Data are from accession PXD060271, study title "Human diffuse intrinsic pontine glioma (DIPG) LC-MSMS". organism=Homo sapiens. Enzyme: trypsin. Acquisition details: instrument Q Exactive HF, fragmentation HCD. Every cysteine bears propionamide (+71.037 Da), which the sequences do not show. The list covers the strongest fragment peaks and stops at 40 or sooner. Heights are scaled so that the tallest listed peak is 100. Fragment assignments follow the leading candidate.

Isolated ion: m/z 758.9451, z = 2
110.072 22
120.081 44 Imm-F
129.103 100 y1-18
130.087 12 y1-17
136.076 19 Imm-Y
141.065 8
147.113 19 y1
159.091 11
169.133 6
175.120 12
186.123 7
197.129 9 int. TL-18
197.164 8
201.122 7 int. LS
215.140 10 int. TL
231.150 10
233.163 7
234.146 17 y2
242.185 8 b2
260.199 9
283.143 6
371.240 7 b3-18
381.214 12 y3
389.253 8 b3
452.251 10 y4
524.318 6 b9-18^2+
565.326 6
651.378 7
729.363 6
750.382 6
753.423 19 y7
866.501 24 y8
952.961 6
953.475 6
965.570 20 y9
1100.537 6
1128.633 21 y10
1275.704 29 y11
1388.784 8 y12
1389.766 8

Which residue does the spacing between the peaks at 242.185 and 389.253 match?
With a residue mass of 147.068, phenylalanine (F) matches the gap of 147.068.

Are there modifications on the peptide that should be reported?
Nope.

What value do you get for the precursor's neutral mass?
First m/z − 1.00728, then × 2: 1515.876 Da.

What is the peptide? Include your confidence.
KLFYVLSTLAFSK - secure

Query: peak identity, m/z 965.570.
The ion at m/z 965.570 is y9, corresponding to the last 9 residues (VLSTLAFSK), charge 1+.

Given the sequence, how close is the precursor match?
m/z calculated: 758.9423. Resulting error: +3.7 ppm.